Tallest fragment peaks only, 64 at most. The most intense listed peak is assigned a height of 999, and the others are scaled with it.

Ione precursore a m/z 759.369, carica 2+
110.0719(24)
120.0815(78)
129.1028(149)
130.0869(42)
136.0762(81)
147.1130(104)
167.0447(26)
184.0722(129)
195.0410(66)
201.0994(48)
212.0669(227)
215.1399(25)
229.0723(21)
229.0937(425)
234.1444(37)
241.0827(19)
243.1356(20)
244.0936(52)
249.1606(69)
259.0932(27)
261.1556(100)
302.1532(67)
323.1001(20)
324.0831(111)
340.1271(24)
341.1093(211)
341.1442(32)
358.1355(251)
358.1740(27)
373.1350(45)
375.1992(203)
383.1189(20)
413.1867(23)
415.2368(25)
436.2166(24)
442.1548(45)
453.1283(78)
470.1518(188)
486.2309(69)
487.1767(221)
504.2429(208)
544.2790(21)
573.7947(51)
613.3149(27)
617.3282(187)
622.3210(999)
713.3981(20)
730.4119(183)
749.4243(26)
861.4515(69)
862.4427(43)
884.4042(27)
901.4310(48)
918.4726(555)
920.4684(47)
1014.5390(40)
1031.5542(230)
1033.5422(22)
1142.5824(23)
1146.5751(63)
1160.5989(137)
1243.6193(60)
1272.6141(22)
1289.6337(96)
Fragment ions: 129.1028 = y1-H2O | 130.0869 = y1-NH3 | 147.1130 = y1 | 201.0994 = a2 | 212.0669 = b2-NH3 | 215.1399 = internal-EI-CO | 229.0937 = b2 | 241.0827 = internal-EE-H2O | 243.1356 = internal-EI | 244.0936 = internal-NE | 259.0932 = internal-EE | 261.1556 = y2 | 302.1532 = internal-IGM | 340.1271 = b3-H2O | 341.1093 = b3-NH3 | 358.1355 = b3 | 358.1740 = y3-NH3 | 373.1350 = internal-NEE | 375.1992 = y3 | 415.2368 = internal-IGML | 470.1518 = b4-NH3 | 486.2309 = y4-H2O | 487.1767 = b4 | 504.2429 = y4 | 617.3282 = y5 | 730.4119 = y6 | 861.4515 = y7 | 918.4726 = y8 | 1014.5390 = y9-NH3 | 1031.5542 = y9 | 1142.5824 = y10-H2O | 1160.5989 = y10 | 1272.6141 = y11-NH3 | 1289.6337 = y11
Peptide call: NNEEIGMLLENNK, probability 99%
Backbone bonds with an ion: 11 of 12 | From protein: ATPase family AAA domain-containing protein 5 (ATAD5, Q96QE3) | Taxon: Homo sapiens | Observed mass: 1516.723 Da | Stretches of unproven order: none

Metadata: Biological source: Homo sapiens. The sample: method: label-free. enzyme=trypsin. Spectra were acquired by HCD fragmentation.